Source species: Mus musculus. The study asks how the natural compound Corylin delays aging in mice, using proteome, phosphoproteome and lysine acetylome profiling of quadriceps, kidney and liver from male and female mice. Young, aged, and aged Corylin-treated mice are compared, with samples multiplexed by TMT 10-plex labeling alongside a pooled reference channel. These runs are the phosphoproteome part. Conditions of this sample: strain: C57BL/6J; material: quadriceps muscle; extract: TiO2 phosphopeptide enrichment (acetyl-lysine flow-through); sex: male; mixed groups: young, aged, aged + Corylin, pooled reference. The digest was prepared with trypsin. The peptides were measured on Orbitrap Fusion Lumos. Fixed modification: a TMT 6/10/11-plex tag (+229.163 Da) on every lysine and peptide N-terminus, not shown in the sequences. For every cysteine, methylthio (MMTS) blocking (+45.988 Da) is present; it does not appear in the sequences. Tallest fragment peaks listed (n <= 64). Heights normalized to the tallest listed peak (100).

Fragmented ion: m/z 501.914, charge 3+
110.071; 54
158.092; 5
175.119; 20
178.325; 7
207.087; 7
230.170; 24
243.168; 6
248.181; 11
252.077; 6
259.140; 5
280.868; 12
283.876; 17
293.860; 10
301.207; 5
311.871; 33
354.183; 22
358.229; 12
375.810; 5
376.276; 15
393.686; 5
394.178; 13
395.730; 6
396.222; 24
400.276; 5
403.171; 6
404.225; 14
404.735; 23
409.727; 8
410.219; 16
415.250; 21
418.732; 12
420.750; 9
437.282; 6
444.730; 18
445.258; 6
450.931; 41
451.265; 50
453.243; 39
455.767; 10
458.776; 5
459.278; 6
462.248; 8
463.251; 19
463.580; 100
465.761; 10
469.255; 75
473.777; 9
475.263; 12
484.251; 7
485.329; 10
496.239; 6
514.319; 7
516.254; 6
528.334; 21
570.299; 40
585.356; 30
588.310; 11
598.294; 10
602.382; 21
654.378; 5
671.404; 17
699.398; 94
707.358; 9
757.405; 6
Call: QGLGNHS(+79.97)PGATR
Chance of being right: 0.99
Runners-up: none close
Mods: phosphorylation on S7
Formula: C56[13C]4H100N20[15N]O22P
Calculated mass: 1502.7194 Da
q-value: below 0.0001
From protein: Amyloid beta A4 precursor protein-binding family B member 1-interacting protein (Apbb1ip, Q8R5A3)
Protein positions: 501-512
Protein's organism: Mus musculus
Observed mass: 1502.720 Da
Order not shown by the fragments: S7-P8, G9-T11
Matched peaks:
110.071,imm. H
158.092,y1-NH3
175.119,y1
230.170,tag ion
259.140,y2-NH3
354.183,y7-H3PO4 2+
358.229,b1
403.171,y7 2+
404.225,y4
409.727,b6-H2O 2+
410.219,b6-NH3 2+
415.250,b2
418.732,b6 2+
453.243,b7-H3PO4 2+
469.255,precursor-H3PO4 3+
484.251,y5-NH3
496.239,precursor-NH3 3+
528.334,b3
570.299,y6-H3PO4
585.356,b4
671.404,a5
699.398,b5
707.358,y7-H3PO4